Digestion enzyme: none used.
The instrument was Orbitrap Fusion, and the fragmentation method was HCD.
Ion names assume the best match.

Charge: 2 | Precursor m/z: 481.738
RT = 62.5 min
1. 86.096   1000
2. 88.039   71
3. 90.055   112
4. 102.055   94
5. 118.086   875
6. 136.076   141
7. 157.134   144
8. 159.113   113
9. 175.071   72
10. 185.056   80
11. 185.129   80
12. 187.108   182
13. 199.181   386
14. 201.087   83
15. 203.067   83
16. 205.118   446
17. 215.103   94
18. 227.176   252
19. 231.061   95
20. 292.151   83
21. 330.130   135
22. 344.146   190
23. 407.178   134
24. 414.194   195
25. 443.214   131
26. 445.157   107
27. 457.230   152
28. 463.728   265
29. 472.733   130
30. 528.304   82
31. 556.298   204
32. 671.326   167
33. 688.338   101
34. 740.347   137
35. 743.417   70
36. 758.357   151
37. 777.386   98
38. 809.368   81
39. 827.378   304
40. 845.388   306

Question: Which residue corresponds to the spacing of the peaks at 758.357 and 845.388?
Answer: A residue mass of 87.032, that of serine (S), matches the observed gap of 87.031.

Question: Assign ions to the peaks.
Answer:
y1	118.086
y2	205.118
y3	292.151
y4	407.178
b2	227.176
b4	457.230
b5	556.298
b6	671.326
b7	758.357
b8	845.388
y2-H2O	187.108
b7-H2O	740.347
b8-H2O	827.378
a2	199.181
a5	528.304
precursor-H2O++	472.733
int. SS	175.071
int. DS-H2O	185.056
int. DS	203.067
int. DV	215.103
int. DD	231.061
int. DDV	330.130
int. LDD	344.146
int. LDDV	443.214
int. DDVD	445.157
imm(L/I)	86.096
imm(D)	88.039

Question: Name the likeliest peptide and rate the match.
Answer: ILDDVDSSV
Confidence: 0.99

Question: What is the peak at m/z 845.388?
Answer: For m/z 845.388, the assignment is b8: the first 8 residues (ILDDVDSS), charge 1+.

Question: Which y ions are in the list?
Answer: y1, y2, y3 and y4.

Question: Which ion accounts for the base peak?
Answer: m/z 86.096 is imm(L/I): the immonium ion of leucine or isoleucine.